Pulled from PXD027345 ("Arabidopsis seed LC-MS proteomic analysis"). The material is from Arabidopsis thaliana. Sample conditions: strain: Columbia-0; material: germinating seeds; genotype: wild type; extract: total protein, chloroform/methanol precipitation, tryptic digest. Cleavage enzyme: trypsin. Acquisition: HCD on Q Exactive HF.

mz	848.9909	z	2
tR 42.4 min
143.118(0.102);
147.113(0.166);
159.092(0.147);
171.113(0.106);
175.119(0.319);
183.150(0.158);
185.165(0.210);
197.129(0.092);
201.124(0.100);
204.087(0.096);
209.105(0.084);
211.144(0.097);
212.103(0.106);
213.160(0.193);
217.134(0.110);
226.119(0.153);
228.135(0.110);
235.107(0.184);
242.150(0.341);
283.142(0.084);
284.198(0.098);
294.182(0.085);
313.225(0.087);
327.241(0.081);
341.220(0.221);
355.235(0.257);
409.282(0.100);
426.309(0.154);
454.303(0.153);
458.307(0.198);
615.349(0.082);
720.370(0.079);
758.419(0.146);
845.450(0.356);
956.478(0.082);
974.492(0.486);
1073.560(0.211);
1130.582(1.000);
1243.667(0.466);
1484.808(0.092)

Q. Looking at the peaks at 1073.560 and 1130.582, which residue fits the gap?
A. The peaks are 57.022 apart, matching glycine (G) with residue mass 57.021.

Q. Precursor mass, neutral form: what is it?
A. 1695.967 Da; that is (m/z − 1.00728) times 2.

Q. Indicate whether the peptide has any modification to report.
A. No, there is none to report.

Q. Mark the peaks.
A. 143.118 internal VA-CO, 171.113 internal VA, 175.119 y1, 185.165 a2, 213.160 b2, 228.135 internal VAG, 242.150 internal AGL, 284.198 b3, 313.225 a4, 341.220 b4, 355.235 internal AGLL, 426.309 a5, 454.303 b5, 458.307 y4, 758.419 y7, 845.450 y8, 956.478 y9-H2O, 974.492 y9, 1073.560 y10, 1130.582 y11, 1243.667 y12, 1484.808 y15

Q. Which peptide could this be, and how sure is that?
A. LVAGLLGVESGQDAVIR
Est. probability: 0.90

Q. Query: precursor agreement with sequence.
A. The theoretical value, m/z 848.9832, yields a relative error of +9.0 ppm.

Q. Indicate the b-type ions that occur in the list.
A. b2, b3, b4 and b5.

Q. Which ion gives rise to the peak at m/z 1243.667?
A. Peak m/z 1243.667 -> y12: the last 12 residues (LGVESGQDAVIR), charge 1+.

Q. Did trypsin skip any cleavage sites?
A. No missed cleavages.